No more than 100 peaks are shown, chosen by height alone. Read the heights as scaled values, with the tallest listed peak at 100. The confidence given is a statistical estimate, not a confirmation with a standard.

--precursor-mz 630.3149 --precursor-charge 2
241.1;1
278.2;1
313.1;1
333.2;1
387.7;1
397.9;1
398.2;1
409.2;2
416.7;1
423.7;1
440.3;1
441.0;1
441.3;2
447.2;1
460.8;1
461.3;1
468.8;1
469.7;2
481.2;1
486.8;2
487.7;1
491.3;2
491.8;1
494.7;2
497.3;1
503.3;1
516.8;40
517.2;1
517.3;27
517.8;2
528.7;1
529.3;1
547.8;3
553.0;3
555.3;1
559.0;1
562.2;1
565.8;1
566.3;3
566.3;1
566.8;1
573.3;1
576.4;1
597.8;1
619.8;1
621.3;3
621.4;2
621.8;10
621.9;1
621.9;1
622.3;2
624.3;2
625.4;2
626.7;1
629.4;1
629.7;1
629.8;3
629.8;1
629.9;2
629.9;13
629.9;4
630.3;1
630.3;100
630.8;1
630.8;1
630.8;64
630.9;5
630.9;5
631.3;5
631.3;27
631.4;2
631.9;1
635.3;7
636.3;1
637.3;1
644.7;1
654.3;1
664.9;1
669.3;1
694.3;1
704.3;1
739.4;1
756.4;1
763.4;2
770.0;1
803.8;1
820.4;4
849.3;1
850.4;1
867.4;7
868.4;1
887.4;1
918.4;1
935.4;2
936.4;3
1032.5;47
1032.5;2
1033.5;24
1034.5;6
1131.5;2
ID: KVPDGKPENEF (99%)
Mods: none; Error: -3.3 ppm; Matched intensity: 21%; From protein: Inorganic pyrophosphatase (PPA1, Q15181); Taxon: Homo sapiens; Measured neutral mass: 1258.615 Da; Residues whose order the peaks leave open: P7-E8, N9-F11
Labelled peaks: 409.2 [y3], 440.3 [b4], 497.3 [b5], 516.8 [y9²⁺], 635.3 [y5], 636.3 [y5+i], 763.4 [y6], 820.4 [y7], 935.4 [y8], 1032.5 [y9], 1131.5 [y10]

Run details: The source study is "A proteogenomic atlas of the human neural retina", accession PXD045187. Sample from Homo sapiens. Sample conditions: material: neural retina; clinical group: healthy (no visual impairment). Enzymatic digestion was performed using chymotrypsin. MS used: timsTOF Pro 2. Expect fragment mass errors of up to 0.5 m/z.